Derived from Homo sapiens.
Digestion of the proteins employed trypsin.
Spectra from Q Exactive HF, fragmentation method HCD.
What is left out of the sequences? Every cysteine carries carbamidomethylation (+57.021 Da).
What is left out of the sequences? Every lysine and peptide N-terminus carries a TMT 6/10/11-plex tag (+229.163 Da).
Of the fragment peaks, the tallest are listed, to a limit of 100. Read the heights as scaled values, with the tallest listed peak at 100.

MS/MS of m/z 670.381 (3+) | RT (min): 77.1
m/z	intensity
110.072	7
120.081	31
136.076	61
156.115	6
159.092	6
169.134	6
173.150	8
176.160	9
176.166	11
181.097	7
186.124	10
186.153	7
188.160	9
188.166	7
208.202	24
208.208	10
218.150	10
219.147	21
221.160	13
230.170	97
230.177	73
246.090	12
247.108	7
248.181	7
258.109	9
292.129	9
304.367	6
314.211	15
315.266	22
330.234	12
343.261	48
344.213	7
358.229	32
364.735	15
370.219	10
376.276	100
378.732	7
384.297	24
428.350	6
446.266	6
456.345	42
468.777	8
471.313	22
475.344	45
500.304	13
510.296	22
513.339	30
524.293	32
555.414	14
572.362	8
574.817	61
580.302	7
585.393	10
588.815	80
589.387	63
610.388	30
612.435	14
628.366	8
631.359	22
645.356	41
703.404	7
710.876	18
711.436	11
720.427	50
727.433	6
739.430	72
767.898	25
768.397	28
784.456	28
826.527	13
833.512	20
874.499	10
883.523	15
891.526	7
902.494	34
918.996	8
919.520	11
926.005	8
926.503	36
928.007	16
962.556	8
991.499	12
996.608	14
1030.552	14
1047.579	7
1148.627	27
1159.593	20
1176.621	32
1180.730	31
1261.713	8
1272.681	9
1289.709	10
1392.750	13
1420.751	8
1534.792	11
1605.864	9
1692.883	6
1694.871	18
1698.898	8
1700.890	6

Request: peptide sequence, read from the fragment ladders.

Since the precursor at m/z 670.381 has charge 3+, its neutral mass is 2008.121 Da.

The y series is read from the C-terminus and starts from water plus a proton (19.018):
y1 376.276: +357.258 = K(+229.16)
y2 475.344: +99.068 = V
y3 589.387: +114.043 = N
y4 720.427: +131.040 = M
y5 833.512: +113.085 = L/I
y6 962.556: +129.044 = E
Beyond the last y ion, up to the whole peptide (MH+): 1046.57 = a gap that this step does not resolve

b-ion ladder, read starting at the N-terminus, from a single proton (1.007):
b1 358.229: +357.222 = Q with the terminal +229.16
b2 471.313: +113.084 = L/I
b 919.520: +448.207 = a gap that this step does not resolve
b 1047.579: +128.059 = Q
b 1176.621: +129.042 = E
b 1289.709: +113.088 = L/I
b 1420.751: +131.042 = M
b 1534.792: +114.041 = N
Delta mass, final b ion to full peptide (MH+ minus water): 456.33 = tentatively K(+229.16) + V, order unknown

Sequence with mass gaps: QL[448.207]QELMNVK. Mass does not tell L from I, so L stands for either.

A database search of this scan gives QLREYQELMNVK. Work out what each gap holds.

Gap 448.207 -> REY (448.207)
Its calculated mass is 2008.118 Da, and the precursor gives 2008.121.

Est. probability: 99%
Annotation:
ion	m/z
y1	376.276
y2	475.344
y3	589.387
y4	720.427
y5	833.512
y6	962.556
b1	358.229
b2	471.313
b3++	314.211
b4++	378.732
b5	919.520
b6	1047.579
b6++	524.293
b7	1176.621
b7++	588.815
b8	1289.709
b8++	645.356
b9	1420.751
b9++	710.876
b10	1534.792
b10++	767.898
y3-NH3	572.362
y4-NH3	703.404
b3-NH3	610.388
b4-NH3	739.430
b4-NH3++	370.219
b5-NH3	902.494
b6-NH3	1030.552
b7-NH3	1159.593
b7-NH3++	580.302
b8-NH3	1272.681
a1	330.234
a5	891.526
a7	1148.627
a8	1261.713
a9	1392.750
internal MN	246.090
internal QE	258.109
internal YQ	292.129
immonium Y	136.076
tag ion	230.170
b10++ M+1	768.397